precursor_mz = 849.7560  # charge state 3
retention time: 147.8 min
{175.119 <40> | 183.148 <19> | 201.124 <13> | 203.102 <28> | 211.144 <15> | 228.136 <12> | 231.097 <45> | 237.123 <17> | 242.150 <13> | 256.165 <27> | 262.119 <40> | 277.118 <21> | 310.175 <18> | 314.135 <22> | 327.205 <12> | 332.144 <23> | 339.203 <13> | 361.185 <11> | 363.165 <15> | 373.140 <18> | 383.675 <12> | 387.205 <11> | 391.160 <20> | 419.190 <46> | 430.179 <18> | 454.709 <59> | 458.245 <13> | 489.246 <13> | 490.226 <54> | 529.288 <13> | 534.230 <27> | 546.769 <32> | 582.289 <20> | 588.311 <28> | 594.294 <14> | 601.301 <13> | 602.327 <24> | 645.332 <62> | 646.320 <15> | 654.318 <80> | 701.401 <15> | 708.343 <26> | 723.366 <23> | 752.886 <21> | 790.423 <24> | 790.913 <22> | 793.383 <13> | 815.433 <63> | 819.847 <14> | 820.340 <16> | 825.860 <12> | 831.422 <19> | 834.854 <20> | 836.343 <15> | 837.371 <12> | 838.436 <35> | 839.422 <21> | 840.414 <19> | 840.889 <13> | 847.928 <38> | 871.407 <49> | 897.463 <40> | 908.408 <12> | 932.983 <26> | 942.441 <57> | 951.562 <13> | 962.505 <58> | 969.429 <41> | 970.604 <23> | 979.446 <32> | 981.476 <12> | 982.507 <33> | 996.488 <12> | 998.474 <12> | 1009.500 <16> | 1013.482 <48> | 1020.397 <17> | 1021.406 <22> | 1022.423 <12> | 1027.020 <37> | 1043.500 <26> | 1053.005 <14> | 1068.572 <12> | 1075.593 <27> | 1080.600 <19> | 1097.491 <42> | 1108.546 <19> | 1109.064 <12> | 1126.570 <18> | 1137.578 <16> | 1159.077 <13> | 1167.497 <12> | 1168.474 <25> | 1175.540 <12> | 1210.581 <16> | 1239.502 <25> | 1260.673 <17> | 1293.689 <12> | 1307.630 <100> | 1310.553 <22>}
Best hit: TETYSTAVDGQTNVEIHVLQGER
ID confidence: 0.90
Chemical formula: C107H171N31O41; Observed mass: 2546.246 Da; Stretches of unproven order: T1-E2, S5-T6, G10-T12, N13-V14, E15-H17, G21-E22
Fragment annotation: y1 at 175.119 | y3 at 361.185 | y4 at 489.246 | y5 at 602.327 | y6 at 701.401 | y9 at 1080.600 | y11 at 1293.689 | y14²⁺ at 790.423 | y15²⁺ at 847.928 | y16²⁺ at 897.463 | y17²⁺ at 932.983 | y19²⁺ at 1027.020 | y20²⁺ at 1108.546 | y21²⁺ at 1159.077 | b2 at 231.097 | b3 at 332.144 | y13-H2O²⁺ at 752.886 | y15-NH3²⁺ at 839.422 | b3-H2O at 314.135 | a2 at 203.102

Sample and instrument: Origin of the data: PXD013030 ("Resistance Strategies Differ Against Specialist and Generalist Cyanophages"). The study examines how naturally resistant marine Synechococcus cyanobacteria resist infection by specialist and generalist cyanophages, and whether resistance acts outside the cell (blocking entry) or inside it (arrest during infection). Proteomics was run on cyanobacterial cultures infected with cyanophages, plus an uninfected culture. Sample details: organism: Synechococcus; treatment: cyanophage infection. The digestion used trypsin. Measured on Q Exactive (HCD).